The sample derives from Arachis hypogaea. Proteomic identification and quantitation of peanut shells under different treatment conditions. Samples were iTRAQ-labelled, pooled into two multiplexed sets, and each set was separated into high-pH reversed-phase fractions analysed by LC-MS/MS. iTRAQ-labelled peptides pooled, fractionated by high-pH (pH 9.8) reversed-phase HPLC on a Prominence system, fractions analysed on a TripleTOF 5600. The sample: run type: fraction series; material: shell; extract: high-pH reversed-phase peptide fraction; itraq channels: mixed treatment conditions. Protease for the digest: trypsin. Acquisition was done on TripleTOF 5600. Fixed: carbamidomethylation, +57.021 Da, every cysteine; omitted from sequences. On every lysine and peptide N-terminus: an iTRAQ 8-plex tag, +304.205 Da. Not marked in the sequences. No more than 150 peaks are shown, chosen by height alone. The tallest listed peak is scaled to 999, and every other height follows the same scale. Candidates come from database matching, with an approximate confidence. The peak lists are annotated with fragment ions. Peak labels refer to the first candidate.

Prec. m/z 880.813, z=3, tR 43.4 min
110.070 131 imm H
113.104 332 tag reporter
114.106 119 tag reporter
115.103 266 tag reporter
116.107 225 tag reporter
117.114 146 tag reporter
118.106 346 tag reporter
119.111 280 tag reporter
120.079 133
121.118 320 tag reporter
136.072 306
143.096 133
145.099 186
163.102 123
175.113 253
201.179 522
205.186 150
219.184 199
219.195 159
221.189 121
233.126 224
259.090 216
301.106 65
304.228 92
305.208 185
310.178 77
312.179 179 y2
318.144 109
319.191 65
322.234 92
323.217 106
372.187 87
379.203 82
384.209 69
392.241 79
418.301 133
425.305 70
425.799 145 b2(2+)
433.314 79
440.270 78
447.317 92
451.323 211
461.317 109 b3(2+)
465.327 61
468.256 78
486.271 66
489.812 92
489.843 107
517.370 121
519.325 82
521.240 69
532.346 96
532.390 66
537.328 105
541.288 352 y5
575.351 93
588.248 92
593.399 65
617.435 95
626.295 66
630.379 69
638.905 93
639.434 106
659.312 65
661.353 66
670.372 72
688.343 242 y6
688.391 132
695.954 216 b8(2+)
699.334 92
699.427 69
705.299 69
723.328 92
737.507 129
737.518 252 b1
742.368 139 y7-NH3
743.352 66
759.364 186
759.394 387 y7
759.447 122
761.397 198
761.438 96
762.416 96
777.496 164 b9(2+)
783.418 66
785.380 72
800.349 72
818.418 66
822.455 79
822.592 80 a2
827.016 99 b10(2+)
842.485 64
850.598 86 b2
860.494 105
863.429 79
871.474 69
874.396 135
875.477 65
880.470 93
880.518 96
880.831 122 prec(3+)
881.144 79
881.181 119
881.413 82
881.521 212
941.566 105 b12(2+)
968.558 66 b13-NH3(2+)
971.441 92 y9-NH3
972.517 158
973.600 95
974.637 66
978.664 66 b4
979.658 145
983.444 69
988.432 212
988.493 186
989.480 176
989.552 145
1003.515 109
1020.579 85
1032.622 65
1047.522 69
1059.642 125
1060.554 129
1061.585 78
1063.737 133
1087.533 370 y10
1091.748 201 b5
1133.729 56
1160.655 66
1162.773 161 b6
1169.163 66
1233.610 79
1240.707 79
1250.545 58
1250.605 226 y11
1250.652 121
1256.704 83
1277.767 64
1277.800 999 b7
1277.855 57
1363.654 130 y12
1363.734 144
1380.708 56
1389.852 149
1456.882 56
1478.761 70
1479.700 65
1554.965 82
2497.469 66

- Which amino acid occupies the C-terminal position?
  Arginine, i.e. R.

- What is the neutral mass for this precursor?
  It comes to 2639.417 Da, via (m/z − 1.00728) × 3.

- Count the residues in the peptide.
  19 residues in total.

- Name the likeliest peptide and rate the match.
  {"KLAGLADLYVNDAFGTAHR": "99%"}

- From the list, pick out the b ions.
  b1, b2, b3, b4, b5, b6, b7, b8, b9, b10 and b12.

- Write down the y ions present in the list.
  y2, y5, y6, y7, y10, y11 and y12.

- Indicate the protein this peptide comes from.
  Phosphoglycerate kinase (Ahy_B08g090732, A0A444Y0J8), residues 137 to 155 (shared; other genes: 1).

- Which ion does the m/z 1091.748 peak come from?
  m/z 1091.748 is assigned as b5, that is, the first 5 residues (KLAGL), charge 1+.